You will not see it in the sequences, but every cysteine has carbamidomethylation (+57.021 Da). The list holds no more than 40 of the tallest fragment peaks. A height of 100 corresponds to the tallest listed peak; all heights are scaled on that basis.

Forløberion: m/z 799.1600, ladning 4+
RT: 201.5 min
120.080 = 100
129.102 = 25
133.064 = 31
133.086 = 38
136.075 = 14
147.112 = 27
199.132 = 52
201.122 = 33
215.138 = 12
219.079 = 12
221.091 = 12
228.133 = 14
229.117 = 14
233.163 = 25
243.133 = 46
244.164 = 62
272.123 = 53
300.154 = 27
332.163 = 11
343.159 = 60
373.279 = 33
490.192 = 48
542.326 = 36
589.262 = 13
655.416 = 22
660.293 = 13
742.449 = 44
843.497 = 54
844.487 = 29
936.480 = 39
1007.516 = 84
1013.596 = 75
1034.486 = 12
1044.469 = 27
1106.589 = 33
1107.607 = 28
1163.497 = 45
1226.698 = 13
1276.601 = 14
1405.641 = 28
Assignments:
147.112 → y1 +K
244.164 → y2 +P
542.326 → y5 +ANL
655.416 → y6 +I
742.449 → y7 +S
843.497 → y8 +T
1013.596 → y10 +GL
243.133 → b2 +LE
300.154 → b3 +G
1034.486 → b9
1163.497 → b10 +E
1276.601 → b11 +L
1405.641 → b12 +E
129.102 → y1-H2O
215.138 → a2
201.122 → int(LS)
228.133 → int(NL)
229.117 → int(IN[+0.9840])
272.123 → int(N[+0.9840]VG)
120.080 → imm. F
Candidate sequences: {"LEGLTDEFEELEFLSTIN[+0.9840]VGLTSIANLPK": "about even", "LEGLTDEFEELEFLSTINVGLTSIANLPK via the M+1 peak": "less likely"}
Deamidation and a 13C precursor both add about 1 Da.
From protein: Acidic leucine-rich nuclear phosphoprotein 32 family member A (ANP32A, P39687) | Organism: Homo sapiens

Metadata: Species of origin: Homo sapiens. Experimental condition: run type: fraction series; strain: HEK293; material: cells; dose: 1 mg peptide; fraction: 01. The proteins had been digested by trypsin. The technique used to fragment the peptides was HCD.